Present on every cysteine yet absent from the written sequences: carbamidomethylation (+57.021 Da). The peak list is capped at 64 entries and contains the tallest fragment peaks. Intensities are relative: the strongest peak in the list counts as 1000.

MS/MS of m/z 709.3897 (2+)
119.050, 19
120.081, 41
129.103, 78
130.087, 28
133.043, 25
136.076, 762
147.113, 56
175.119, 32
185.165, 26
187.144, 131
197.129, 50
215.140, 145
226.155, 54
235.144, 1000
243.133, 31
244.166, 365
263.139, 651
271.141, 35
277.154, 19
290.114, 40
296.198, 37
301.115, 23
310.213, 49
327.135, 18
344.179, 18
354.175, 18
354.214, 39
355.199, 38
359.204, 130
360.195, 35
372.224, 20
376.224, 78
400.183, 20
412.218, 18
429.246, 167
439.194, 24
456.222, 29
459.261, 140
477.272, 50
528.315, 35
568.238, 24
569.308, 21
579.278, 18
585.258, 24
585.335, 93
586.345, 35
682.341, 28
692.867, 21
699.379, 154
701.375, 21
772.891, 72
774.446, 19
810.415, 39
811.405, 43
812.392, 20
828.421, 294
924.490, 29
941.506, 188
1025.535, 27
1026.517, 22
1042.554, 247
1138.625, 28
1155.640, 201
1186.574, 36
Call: YVLTIENGVGQPK - 0.99
Modifications: none
Theoretical neutral mass: 1416.7613 Da
Mass error: +2.5 ppm
Share of listed intensity explained: 84%
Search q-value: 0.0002
Fragment assignments:
a2 235.144
imm Y 136.076
b2 263.139
y2 244.166
y8 828.421
y10 1042.554
y11 1155.640
y9 941.506
y4 429.246
y7 699.379
internal LT 215.140
b4-H2O 459.261
internal LT-CO 187.144
y6 585.335
y1-H2O 129.103
b3 376.224
y1 147.113
y2-H2O 226.155
b4 477.272
internal LT-H2O 197.129
y8-H2O 810.415
y3-H2O 354.214
y3-NH3 355.199
y5 528.315
internal NGV 271.141
internal IE 243.133
y1-NH3 130.087
y10-NH3 1025.535
internal ENG 301.115
internal ENGV 400.183
y3 372.224
y4-NH3 412.218
internal TIE 344.179

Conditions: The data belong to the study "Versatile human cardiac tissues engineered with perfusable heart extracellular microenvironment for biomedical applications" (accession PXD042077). The sample was prepared from Sus scrofa domesticus. Recorded for this sample: material: decellularized heart extracellular matrix hydrogel. The digestion used trypsin. Tandem mass spectra were obtained on Q Exactive HF by means of HCD fragmentation.